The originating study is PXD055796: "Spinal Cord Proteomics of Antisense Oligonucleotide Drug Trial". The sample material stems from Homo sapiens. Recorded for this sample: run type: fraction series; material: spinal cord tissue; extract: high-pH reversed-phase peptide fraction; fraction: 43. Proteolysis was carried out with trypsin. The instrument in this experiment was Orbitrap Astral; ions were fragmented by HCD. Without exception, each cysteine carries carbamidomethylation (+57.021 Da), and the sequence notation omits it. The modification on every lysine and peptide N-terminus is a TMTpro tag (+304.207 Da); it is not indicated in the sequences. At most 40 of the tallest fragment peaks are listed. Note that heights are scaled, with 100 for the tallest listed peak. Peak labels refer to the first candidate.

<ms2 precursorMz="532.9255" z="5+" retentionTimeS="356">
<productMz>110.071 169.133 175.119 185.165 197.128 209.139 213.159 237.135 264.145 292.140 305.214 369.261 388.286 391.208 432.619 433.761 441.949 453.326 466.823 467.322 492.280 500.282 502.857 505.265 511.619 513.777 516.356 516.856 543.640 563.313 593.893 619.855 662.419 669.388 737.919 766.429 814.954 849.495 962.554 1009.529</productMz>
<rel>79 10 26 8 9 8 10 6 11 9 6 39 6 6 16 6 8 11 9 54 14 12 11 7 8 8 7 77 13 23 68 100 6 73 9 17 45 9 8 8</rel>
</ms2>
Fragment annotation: 175.119 (y1 +R); 500.282 (y4 +PVE); 433.761 (y7^2 +PLR); 513.777 (y8^2 +C); 563.313 (y9^2 +V); 619.855 (y10^2 +L); 669.388 (y11^2 +V); 737.919 (y12^2 +H); 492.280 (y12^3); 766.429 (y13^2 +G); 814.954 (y14^2 +P); 543.640 (y14^3); 962.554 (y17^2 +PVV); 369.261 (b1^2 +K); 467.322 (b3^2 +PV); 516.856 (b4^2 +V); 593.893 (b6^2 +PG); 662.419 (b7^2 +H); 441.949 (b7^3); 849.495 (y7-NH3); 1009.529 (y8-NH3); 505.265 (y8-NH3^2); 169.133 (int(PV-CO)); 185.165 (int(VL-CO)); 197.128 (int(PV)); 209.139 (int(HV-CO)); 213.159 (int(VL)); 237.135 (int(HV)); 292.140 (int(PGH)); 391.208 (int(VPGH)); 110.071 (imm. H); 305.214 (cleaved tag)
Candidate peptides:
  KPVVPGHVLVCPLRPVER	99%
Modifications: only the fixed ones | Elemental formula: C109[13C]14H208N30[15N]4O28S | Theoretical neutral mass: 2659.5969 Da | Mass error: -2.2 ppm | Bond coverage: 12 of 17 | Precursor neutral mass: 2659.591 Da | Stretches of unproven order: P2-V3, P12-R14, P15-E17